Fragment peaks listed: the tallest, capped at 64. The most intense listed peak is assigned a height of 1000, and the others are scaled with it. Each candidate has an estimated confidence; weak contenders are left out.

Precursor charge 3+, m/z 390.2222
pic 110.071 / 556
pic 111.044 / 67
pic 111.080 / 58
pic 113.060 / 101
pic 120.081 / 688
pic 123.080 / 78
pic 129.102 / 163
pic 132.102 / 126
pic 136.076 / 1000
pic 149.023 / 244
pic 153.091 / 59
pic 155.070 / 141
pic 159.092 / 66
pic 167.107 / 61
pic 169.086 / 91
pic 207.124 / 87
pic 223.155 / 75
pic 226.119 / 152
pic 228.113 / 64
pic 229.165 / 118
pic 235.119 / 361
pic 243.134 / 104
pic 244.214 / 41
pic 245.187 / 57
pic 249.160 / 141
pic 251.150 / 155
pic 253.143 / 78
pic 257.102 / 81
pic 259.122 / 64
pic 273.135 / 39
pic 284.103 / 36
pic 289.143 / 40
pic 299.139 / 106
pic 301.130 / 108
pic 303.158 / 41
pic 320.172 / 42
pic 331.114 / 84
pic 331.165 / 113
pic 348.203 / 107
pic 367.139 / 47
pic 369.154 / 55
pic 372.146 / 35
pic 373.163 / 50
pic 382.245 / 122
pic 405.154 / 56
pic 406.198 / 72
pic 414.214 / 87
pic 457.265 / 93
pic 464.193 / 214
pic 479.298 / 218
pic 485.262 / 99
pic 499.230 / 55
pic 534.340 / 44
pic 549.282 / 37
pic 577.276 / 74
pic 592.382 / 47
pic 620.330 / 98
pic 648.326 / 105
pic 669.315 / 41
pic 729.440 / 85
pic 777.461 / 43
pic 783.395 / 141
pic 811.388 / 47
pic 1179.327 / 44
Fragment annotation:
- immonium H, 110.07
- y1, 132.10
- immonium Y, 136.08
- y2, 245.19
- a2, 249.16
- b4(2+), 289.14
- internal HLP, 348.20
- y3, 382.25
- internal YHL, 414.21
- internal YYH, 464.19
- y4, 479.30
- internal HLPH, 485.26
- a4, 549.28
- b4, 577.28
- y5, 592.38
- y6, 729.44
Proposed sequence: IYYHLPHLL (99%)
PTMs: none
Formula: C59H85N13O12
Theoretical neutral mass: 1167.6441 Da
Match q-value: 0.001
Protein match: Alpha-1,3-mannosyl-glycoprotein 4-beta-N-acetylglucosaminyltransferase A (MGAT4A, Q9UM21)
Residues whose order the peaks leave open: I1-Y3

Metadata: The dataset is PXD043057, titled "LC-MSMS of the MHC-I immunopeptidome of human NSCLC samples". The origin of the sample is Homo sapiens. Sample conditions: material: lung tumor tissue; clinical group: non-small cell lung carcinoma; extract: MHC class I immunoprecipitation (W6/32), eluted peptides. Peptides analyzed as is, no protease digest. The mass spectrometer used for acquisition was orbitrap.